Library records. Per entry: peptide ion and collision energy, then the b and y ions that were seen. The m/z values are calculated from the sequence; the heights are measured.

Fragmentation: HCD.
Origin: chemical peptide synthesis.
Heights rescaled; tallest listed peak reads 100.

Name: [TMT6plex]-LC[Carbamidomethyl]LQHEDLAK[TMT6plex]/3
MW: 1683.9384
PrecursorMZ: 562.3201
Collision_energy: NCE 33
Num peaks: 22
343.254 7 b1
376.276 38 y1
441.247 45 b5++
447.313 70 y2
471.266 32 y6++
503.285 29 b2
505.768 41 b6++
535.296 1 y7++
560.397 47 y3
563.282 100 b7++
591.838 1 y8++
616.369 32 b3
619.824 13 b8++
655.342 4 b9++
671.853 3 y9++
675.424 74 y4
744.428 84 b4
804.466 44 y5
881.486 5 b5
941.525 9 y6
1010.529 1 b6
1125.556 1 b7

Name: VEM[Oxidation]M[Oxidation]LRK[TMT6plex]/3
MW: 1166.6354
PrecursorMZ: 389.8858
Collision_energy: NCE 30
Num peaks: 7
229.118 24 b2
266.692 6 y2++
323.234 15 y3++
376.276 27 y1
396.752 18 y4++
470.270 52 y5++
534.791 100 y6++

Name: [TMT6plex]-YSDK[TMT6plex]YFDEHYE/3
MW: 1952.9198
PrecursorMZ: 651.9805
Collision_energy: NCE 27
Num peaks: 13
148.060 2 y1
311.124 15 y2
448.183 5 y3
476.779 2 b4++
558.310 4 b5++
577.225 10 y4
595.292 6 b3
631.845 5 b6++
680.325 5 y8++
689.358 71 b7++
753.879 100 b8++
781.354 1 y10++
822.409 46 b9++

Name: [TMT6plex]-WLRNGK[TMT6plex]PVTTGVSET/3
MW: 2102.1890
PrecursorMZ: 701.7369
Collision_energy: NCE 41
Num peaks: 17
120.066 40 y1
336.140 4 y3
343.221 7 b3++
400.242 3 b4++
416.250 22 b1
529.334 26 b2
607.382 35 b6++
655.909 12 b7++
685.435 6 b3
705.443 25 b8++
755.967 33 b9++
799.478 7 b4
806.490 35 b10++
835.001 100 b11++
856.499 11 b5
884.535 14 b12++
928.051 10 b13++

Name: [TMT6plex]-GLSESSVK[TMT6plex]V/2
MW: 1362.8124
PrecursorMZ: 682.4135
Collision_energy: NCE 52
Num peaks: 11
287.192 100 b1
400.276 43 b2
475.344 22 y2
487.308 32 b3
574.413 4 y3
616.350 33 b4
661.445 4 y4
703.382 24 b5
748.477 2 y5
790.414 16 b6
889.483 2 b7